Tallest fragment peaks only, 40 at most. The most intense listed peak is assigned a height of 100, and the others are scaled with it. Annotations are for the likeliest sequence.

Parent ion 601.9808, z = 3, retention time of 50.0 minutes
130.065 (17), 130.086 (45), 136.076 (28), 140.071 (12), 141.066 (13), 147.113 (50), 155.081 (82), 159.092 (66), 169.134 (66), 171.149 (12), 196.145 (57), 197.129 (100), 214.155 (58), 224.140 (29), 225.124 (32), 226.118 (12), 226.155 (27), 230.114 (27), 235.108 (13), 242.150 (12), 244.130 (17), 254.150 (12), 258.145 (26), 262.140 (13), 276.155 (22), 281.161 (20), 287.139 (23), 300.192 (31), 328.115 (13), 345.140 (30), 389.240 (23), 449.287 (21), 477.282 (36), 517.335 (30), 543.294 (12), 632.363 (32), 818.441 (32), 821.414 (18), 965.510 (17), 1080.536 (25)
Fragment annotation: 147.113 [y1 +K], 276.155 [y2 +E], 389.240 [y3 +L], 517.335 [y4 +K], 632.363 [y5 +D], 818.441 [y6 +W], 965.510 [y7 +F], 1080.536 [y8 +D], 242.150 [b2 +QL], 130.086 [y1-17], 258.145 [y2-18], 224.140 [b2-18], 225.124 [b2-17], 281.161 [b3-18], 477.282 [b5-18], 821.414 [b8-18], 214.155 [a2], 155.081 [int GP], 169.134 [int PV-28], 197.129 [int PV], 230.114 [int TQ], 244.130 [int DK], 254.150 [int GPV], 345.140 [int TQD], 543.294 [int WDKL], 159.092 [Imm-W]
Sequence: QLGPVTQDFWDKLEK (very high, 99%)
Mods: none | Formula: C83H126N20O25 | Intensity explained: 76% | Backbone bonds with an ion: 9 of 14 | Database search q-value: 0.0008 | Protein: Apolipoprotein A-I (APOA1, A0A9L0RR06) | Position in protein: 86-100 | Observed mass: 1802.921 Da | Cleavage: one end was not made by the enzyme | Order not shown by the fragments: Q1-L2, G3-Q7

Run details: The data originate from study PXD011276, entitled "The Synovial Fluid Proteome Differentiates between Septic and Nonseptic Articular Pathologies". Sampled organism(s): Equus caballus. Experimental condition: material: synovial fluid; health: healthy; collection: post mortem, abattoir; extract: ProteoMiner low-abundance protein enrichment, on-bead tryptic digest. Cleavage enzyme: trypsin. The mass spectrometer used for acquisition was Q Exactive.